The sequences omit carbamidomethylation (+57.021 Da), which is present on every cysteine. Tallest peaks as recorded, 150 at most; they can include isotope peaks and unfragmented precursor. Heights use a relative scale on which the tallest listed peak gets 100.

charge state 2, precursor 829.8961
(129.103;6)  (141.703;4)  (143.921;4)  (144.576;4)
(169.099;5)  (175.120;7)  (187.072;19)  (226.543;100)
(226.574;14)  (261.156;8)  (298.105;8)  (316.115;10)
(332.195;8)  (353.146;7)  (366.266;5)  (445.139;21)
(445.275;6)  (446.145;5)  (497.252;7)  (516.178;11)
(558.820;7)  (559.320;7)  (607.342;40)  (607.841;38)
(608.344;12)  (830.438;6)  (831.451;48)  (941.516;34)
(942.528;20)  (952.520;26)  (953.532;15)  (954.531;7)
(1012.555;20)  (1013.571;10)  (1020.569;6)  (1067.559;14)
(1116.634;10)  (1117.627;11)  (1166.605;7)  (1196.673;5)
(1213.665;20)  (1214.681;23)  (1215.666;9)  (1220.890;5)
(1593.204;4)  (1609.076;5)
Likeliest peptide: SGGGSM[+15.9949]VDPLTFAFTR
P(correct): 90%
PTMs: oxidation on M6 | Chemical formula: C72H111N19O24S | Monoisotopic mass: 1657.7770 Da | Matched intensity: 8% | Bond coverage: 4 of 15 | Protein match: Vesicle tethering protein Uso1/P115-like head domain-containing protein (FOMPIDRAFT_1060413, S8EB10) | Position in protein: 303-318 | Precursor neutral mass: 1657.778 Da
Explained peaks: 952.520 is y8, 1067.559 is y9, 175.120 is y1, 1166.605 is y10
Likely interfering peptide: EEGM[+15.9949]ALAPWNVLAGGK [z=2] - 261.156 is y3, 316.115 is b3, 332.195 is y4, 445.275 is y5, 941.516 is y9, 1012.555 is y10, 1196.673 is y12

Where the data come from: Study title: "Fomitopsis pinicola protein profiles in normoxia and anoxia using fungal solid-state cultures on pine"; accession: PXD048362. Sample from Fomitopsis pinicola. Digested with trypsin. Analysis was carried out on Orbitrap Exploris 480.